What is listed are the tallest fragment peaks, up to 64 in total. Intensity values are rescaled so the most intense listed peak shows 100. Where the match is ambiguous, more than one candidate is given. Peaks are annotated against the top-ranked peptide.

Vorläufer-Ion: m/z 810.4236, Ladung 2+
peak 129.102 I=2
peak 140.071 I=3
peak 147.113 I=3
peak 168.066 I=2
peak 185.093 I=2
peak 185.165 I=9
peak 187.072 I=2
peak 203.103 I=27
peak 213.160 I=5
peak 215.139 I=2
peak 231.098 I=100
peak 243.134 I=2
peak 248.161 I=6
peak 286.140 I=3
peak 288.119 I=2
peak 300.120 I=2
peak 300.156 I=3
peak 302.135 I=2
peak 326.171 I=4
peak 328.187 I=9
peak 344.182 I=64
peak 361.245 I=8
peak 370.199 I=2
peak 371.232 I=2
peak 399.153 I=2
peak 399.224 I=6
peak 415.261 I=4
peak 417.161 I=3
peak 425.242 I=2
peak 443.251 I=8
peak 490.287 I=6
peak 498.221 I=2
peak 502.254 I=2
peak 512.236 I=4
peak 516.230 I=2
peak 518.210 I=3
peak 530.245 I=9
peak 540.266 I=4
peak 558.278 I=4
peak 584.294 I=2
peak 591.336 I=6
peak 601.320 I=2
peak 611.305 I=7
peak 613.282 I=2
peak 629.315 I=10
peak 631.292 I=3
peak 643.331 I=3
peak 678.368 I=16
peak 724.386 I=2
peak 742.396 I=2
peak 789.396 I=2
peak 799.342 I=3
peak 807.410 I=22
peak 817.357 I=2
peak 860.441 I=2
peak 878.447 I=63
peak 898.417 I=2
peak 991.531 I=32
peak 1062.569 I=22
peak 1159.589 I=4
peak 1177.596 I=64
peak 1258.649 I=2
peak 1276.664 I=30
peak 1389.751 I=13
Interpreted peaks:
mz,ion
129.102,y1-H2O
147.113,y1
185.165,int LV-CO
187.072,int DA
203.103,a2
213.160,int LV
215.139,int LT
231.098,b2
243.134,int EL
248.161,y2
286.140,int VDA
288.119,int AES
300.156,int DAI
326.171,b3-H2O
328.187,int LVD
344.182,b3
361.245,y3
399.224,int LVDA
415.261,a4
425.242,b4-H2O
443.251,b4
490.287,y4
540.266,b5-H2O
558.278,b5
591.336,y5
601.320,a6
611.305,b6-H2O
629.315,b6
678.368,y6
724.386,b7-H2O
742.396,b7
789.396,y7-H2O
807.410,y7
860.441,y8-H2O
878.447,y8
991.531,y9
1062.569,y10
1159.589,y11-H2O
1177.596,y11
1258.649,y12-H2O
1276.664,y12
1389.751,y13
Possible sequences:
1) TELVDAIAESTELTK (almost certain)
PTMs: none
Formula: C69H118N16O28
Calculated mass: 1618.8301 Da
Precursor mass error: +1.5 ppm
Backbone bonds with an ion: 13 of 14
Precursor neutral mass: 1618.833 Da

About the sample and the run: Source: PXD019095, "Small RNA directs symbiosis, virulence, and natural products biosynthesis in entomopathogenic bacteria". Organism of origin: Photorhabdus laumondii. Cleaved with trypsin. The mass spectrometer was Q Exactive.